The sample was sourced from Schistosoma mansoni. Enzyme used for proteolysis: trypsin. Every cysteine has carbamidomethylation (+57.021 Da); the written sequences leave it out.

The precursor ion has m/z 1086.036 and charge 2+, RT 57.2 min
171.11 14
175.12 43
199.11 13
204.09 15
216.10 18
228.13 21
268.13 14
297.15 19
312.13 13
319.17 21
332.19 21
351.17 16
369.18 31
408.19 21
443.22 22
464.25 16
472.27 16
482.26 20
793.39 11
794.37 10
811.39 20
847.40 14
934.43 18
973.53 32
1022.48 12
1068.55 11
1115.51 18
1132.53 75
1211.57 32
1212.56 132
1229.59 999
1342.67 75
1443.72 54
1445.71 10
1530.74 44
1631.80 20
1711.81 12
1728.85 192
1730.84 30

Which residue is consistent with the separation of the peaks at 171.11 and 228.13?
The gap amounts to 57.02; the matching residue is glycine (G) at residue mass 57.02.

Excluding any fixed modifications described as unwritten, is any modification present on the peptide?
Negative.

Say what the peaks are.
y1 175.12
y3 319.17
y8 847.40
y9 934.43
y11 1132.53
y12 1229.59
y13 1342.67
y14 1443.72
y15 1530.74
y16 1631.80
y17 1728.85
b2 171.11
b3 228.13
b5 443.22
y11-NH3 1115.51
y12-H2O 1211.57
y12-NH3 1212.56
y17-NH3 1711.81
b4-H2O 297.15
b9-H2O 811.39
PT internal 199.11
SQ internal 216.10

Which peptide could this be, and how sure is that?
LGGSQPTSTLPPTSNNNSVGSR (prob. 0.99)

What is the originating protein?
Putative far upstream (Fuse) binding protein (G4VQS9), residues 76 to 97 (shared; other genes: 2).

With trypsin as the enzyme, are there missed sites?
No missed sites.

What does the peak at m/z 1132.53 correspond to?
m/z 1132.53 is due to y11, that is, the last 11 residues (PTSNNNSVGSR), charge 1+.